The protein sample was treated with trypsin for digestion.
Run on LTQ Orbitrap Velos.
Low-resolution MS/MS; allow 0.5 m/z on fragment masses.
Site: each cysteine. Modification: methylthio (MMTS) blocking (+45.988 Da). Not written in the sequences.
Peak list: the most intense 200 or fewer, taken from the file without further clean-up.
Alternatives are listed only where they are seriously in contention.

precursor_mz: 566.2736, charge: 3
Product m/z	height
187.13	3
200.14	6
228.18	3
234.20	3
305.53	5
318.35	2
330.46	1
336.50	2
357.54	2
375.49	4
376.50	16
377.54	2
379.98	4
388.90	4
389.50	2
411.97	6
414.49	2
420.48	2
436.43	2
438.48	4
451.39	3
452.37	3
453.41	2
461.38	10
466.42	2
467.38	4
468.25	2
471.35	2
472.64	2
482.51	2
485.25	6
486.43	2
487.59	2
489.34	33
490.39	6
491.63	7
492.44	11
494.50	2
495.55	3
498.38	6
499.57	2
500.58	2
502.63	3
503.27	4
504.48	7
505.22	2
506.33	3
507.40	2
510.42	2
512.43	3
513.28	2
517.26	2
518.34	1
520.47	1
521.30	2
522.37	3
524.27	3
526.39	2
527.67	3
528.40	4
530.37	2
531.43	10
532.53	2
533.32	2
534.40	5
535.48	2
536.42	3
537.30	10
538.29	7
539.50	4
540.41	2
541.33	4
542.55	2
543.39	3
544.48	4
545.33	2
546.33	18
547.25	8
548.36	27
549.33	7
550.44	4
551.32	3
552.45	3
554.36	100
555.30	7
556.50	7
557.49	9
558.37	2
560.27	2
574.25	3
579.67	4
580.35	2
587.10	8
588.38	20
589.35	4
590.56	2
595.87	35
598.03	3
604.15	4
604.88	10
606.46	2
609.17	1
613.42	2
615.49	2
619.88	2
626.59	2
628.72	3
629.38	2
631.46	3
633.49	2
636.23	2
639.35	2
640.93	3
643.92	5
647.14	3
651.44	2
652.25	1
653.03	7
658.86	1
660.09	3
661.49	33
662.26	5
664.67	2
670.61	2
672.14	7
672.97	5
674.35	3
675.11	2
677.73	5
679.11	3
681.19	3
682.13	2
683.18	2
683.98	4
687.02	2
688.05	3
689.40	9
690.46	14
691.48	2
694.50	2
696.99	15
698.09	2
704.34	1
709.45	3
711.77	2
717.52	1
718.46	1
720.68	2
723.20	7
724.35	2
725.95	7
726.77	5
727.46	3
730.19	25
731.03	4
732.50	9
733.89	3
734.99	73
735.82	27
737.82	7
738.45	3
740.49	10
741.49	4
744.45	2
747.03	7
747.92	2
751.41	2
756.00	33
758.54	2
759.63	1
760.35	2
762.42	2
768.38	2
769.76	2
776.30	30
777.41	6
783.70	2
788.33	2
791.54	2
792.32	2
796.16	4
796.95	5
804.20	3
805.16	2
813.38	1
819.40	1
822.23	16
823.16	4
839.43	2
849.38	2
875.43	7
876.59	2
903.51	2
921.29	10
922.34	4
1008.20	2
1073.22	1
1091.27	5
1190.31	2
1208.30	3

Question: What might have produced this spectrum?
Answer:
- ADMGGAACVVSTVLAASK 99%

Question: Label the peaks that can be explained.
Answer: b2 = 187.13 | y2 = 234.20 | b10^2 = 461.38 | y5 = 489.34 | y5 13C = 490.39 | b6 = 503.27 | b12-H2O^2 = 546.33 | b7 = 574.25 | y6 = 588.38 | y6 13C = 589.35 | b13-H2O^2 = 595.87 | b13^2 = 604.88 | b14^2 = 661.49 | y7 = 689.40 | y15^2 = 690.46 | b15^2 = 696.99 | b8 = 723.20 | b8 13C = 724.35 | b16^2 = 732.50 | y16^2 = 756.00 | y8 or b17^2 = 776.30 | b9 = 822.23 | b9 13C = 823.16 | y9 = 875.43 | y9 13C = 876.59 | b10 = 921.29 | b10 13C = 922.34

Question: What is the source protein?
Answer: Cytosol aminopeptidase (BEMITA_LOCUS13471, A0A9P0AMW6), residues 301 to 318.